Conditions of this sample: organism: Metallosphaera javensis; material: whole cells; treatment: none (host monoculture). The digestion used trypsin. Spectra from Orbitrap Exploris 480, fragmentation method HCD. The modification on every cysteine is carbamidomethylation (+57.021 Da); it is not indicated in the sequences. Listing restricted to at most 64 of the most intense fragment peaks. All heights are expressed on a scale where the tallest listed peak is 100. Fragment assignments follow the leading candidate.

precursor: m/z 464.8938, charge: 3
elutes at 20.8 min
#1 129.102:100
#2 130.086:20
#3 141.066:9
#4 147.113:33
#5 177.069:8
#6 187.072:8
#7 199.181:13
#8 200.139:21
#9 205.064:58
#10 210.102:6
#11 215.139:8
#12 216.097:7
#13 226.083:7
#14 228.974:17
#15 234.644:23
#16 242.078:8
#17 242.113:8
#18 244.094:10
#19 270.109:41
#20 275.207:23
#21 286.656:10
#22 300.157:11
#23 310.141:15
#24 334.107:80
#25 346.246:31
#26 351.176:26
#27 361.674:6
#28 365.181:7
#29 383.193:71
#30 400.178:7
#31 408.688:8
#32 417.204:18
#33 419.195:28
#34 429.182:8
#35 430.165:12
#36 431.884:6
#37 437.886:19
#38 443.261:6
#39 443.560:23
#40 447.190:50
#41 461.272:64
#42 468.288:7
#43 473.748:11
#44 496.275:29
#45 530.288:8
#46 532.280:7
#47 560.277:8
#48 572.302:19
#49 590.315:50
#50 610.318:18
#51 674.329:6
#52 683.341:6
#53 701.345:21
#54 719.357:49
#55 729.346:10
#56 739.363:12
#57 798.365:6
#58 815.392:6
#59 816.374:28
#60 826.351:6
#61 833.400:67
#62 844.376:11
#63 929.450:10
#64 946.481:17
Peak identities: y1-18 = 129.10 | y1-17 = 130.09 | b2-64 = 141.07 | y1 = 147.11 | a2 = 177.07 | internal GE = 187.07 | internal AK = 200.14 | b2 = 205.06 | internal NE-28 = 216.10 | internal NE-18 = 226.08 | internal NE = 244.09 | b3-64 = 270.11 | y2 = 275.21 | y5-18^2 = 286.66 | internal GEI = 300.16 | b3 = 334.11 | y3 = 346.25 | y6-18^2 = 351.18 | b4-64 = 383.19 | y7-17^2 = 408.69 | y7^2 = 417.20 | a4 = 419.20 | b4-18 = 429.18 | y4-18 = 443.26 | p-64^3 = 443.56 | b4 = 447.19 | y4 = 461.27 | y8^2 = 473.75 | b5-64 = 496.28 | y9^2 = 530.29 | a5 = 532.28 | b5 = 560.28 | y5-18 = 572.30 | y5 = 590.32 | b6-64 = 610.32 | y6-18 = 701.35 | y6 = 719.36 | b7-64 = 739.36 | y7-18 = 815.39 | y7-17 = 816.37 | y7 = 833.40 | y8-17 = 929.45 | y8 = 946.48
Sequences that fit:
1) M[Oxidation]GEIINEEDAKK	0.99
Mods: oxidation on M1; Molecular formula: C57H97N15O23S; Monoisotopic mass: 1391.6602 Da; Mass error: -0.5 ppm; Backbone bonds with an ion: 10 of 11; Residues the ladder does not order: M1-G2